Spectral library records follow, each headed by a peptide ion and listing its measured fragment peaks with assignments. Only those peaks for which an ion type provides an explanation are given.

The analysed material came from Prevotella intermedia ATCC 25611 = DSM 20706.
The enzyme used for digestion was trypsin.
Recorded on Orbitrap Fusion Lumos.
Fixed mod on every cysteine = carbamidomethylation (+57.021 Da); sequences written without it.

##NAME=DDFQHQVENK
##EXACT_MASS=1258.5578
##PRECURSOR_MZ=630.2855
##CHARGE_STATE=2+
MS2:
[1113.455,0.19] b9,[1029.506,0.14] y8,[999.412,0.49] b8,[982.388,0.12] b8-NH3,
[870.371,0.43] b7,[865.415,0.18] y7-NH3,[771.302,0.59] b6,[754.381,0.79] y6,
[643.243,0.27] b5,[621.771,0.37] precursor-NH3(2+),[617.326,0.41] y5,[615.250,0.24] a5,
[600.296,0.17] y5-NH3,[572.772,0.21] y9(2+),[515.257,0.37] y8(2+),[494.234,0.19] int HQVE,
[489.265,0.29] y4,[433.211,0.12] y7-NH3(2+),[390.197,0.20] y3,[378.128,0.29] b3,
[372.186,0.28] y3-H2O,[276.134,0.13] int FQ,[266.124,0.22] int QH,[261.155,0.62] y2,
[244.128,0.22] y2-NH3,[231.060,0.27] b2,[203.066,0.12] a2,[147.112,0.43] y1,
[130.086,0.27] y1-NH3,[129.102,1.00] y1-H2O,[120.080,0.65] Imm-F,[110.071,0.31] Imm-H,
[101.070,0.18] Imm-Q
END
Assignment confidence: confident, 99%

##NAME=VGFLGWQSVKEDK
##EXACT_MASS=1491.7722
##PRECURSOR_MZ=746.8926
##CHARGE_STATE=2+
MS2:
[1189.618,0.25] y10,[1076.534,1.00] y9,[1020.514,0.24] y8 13C,[1019.513,0.21] y8,
[833.433,0.25] y7,[816.409,0.28] y7-NH3,[705.375,0.25] y6,[697.859,0.18] y12(2+) 13C,
[697.356,0.12] y12(2+),[618.344,0.08] y5,[538.771,0.08] y9(2+),[519.276,0.33] y4,
[501.263,0.09] y4-H2O,[391.182,0.13] y3,[373.171,0.14] y3-H2O,[357.192,0.08] int LGW,
[304.165,0.72] b3,[262.139,0.22] y2,[244.107,0.13] int GW,[205.096,0.10] int GF,
[177.102,0.10] int GF-CO,[159.091,0.14] Imm-W,[157.097,0.10] b2,[147.112,0.12] y1,
[129.102,0.25] a2,[120.080,0.89] Imm-F,[101.070,0.05] Imm-Q
END
Assignment confidence: confident, 99%